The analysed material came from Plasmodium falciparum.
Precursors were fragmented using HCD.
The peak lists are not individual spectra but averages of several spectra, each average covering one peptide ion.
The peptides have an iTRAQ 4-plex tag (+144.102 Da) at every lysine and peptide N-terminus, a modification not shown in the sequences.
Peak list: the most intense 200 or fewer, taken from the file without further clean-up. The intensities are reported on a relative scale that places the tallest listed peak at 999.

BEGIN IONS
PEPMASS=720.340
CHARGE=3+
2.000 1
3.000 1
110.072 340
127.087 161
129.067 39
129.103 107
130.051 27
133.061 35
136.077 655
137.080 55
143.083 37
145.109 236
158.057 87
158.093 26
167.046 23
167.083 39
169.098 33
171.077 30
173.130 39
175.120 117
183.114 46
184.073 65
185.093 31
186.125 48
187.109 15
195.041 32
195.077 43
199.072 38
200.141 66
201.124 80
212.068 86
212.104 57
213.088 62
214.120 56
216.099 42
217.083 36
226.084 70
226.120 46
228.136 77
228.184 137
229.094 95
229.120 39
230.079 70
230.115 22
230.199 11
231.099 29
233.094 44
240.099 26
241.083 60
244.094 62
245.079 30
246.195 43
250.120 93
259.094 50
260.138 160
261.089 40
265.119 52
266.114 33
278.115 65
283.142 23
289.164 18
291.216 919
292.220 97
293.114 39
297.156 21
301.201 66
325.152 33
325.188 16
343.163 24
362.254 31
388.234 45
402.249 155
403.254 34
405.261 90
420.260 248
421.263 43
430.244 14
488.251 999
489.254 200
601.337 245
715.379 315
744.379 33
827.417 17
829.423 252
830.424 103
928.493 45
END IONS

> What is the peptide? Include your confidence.
DLDINNVNYEEEM(ox)EK
P(correct): 99%

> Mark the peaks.
Y immonium (136.077), Y immonium iso1 (137.080), cleaved tag (145.109), int(NV-CO) (186.125), int(IN-CO) (200.141), int(LD-CO) (201.124), int(NV) (214.120), int(IN) (228.136), int(NN) (229.094), int(LD) (229.120), int(EE-CO) (231.099), int(EE-H2O) (241.083), int(NY-CO) (250.120), int(EE) (259.094), b1 (260.138), int(YE-CO) (265.119), int(NY) (278.115), y1 (291.216), y1 iso1 (292.220), int(YE) (293.114), int(DIN) (343.163), y2-H2O (402.249), y2-H2O iso1 (403.254), y2 (420.260), y2 iso1 (421.263), b3 (488.251), b3 iso1 (489.254), b4 (601.337), b5 (715.379), b6 (829.423), b6 iso1 (830.424), b7 (928.493)

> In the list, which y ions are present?
y1 and y2.

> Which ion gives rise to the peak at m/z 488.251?
The identity of the m/z 488.251 peak is b3: the first 3 residues (DLD), charge 1+.